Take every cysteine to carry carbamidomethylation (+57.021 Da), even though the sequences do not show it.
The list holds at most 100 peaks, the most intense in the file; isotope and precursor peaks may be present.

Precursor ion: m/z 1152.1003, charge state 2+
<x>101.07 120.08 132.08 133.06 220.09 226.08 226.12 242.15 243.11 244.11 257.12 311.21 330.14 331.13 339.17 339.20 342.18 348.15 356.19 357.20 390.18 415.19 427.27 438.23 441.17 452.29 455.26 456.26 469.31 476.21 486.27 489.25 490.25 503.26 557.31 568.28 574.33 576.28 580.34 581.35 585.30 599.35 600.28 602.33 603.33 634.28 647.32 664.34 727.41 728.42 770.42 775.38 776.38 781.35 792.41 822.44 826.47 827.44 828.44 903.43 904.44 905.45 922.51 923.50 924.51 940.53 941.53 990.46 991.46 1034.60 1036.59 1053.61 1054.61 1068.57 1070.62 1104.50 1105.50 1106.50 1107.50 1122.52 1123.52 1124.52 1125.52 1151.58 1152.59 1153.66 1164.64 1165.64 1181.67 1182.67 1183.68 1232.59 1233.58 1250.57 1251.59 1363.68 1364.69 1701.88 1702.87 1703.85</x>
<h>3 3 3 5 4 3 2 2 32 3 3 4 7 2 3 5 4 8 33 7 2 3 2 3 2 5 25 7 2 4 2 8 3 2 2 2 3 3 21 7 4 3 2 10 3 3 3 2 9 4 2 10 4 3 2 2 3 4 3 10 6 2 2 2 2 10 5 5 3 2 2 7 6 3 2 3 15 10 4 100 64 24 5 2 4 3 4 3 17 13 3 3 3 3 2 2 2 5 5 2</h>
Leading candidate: NQIVFPAGILQPPFFSAQQSN [99%]
Calculated monoisotopic mass: 2302.1746 Da
Error: +5.0 ppm
Intensity explained: 80%
Source protein: Neprilysin (MME, P08473)
Residues: 551-571
Order not shown by the fragments: N1-Q2, P6-A7, P12-F14, S16-A17
Fragment assignments: immonium Q (101.07); immonium F (120.08); y_1+ (133.06); y_2+ (220.09); b_2-NH3+ (226.08); int(QP) (226.12); int(QI) (242.15); b_2+ (243.11); b_2+ isotope (244.11); int(QQ) (257.12); y_3-H2O+ (330.14); y_3-NH3+ (331.13); b_3-NH3+ (339.17); int(LQP) (339.20); int(PPF) (342.18); y_3+ (348.15); b_3+ (356.19); b_3+ isotope (357.20); int(SAQQ) (415.19); a_4+ (427.27); b_4-NH3+ (438.23); int(ILQP) (452.29); b_4+ (455.26); b_4+ isotope (456.26); y_4+ (476.21); int(PPFF) (489.25); int(PPFF) isotope (490.25); a_5+ (574.33); int(PPFFS) (576.28); int(PAGILQ) (580.34); int(PAGILQ) isotope (581.35); b_5-NH3+ (585.30); b_5+ (602.33); y_6+ (634.28); int(PPFFSA) (647.32); b_7+ (770.42); y_7+ (781.35); b_8+ (827.44); b_8+ isotope (828.44); b_9-H2O+ (922.51); b_9-NH3+ (923.50); b_9+ (940.53); b_9+ isotope (941.53); b_10-NH3+ (1036.59); b_10+ (1053.61); b_10+ isotope (1054.61); y_10-NH3+ (1105.50); y_10-NH3+ isotope (1106.50); y_10-NH3+ 2nd isotope (1107.50); y_10+ (1122.52); y_10+ isotope (1123.52); y_10+ 2nd isotope (1124.52); y_10+ 3rd isotope (1125.52); b_11-NH3+ (1164.64); b_11-NH3+ isotope (1165.64); b_11+ (1181.67); b_11+ isotope (1182.67); y_11+ (1250.57); y_12+ (1363.68); y_12+ isotope (1364.69)

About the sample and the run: Sample from Homo sapiens. Recorded for this sample: material: prostate tissue (FFPE); method: Super-SILAC spike-in, Q Exactive; extract: whole cell protein extract, FASP, SAX fractionated. Tandem mass spectra were obtained by HCD.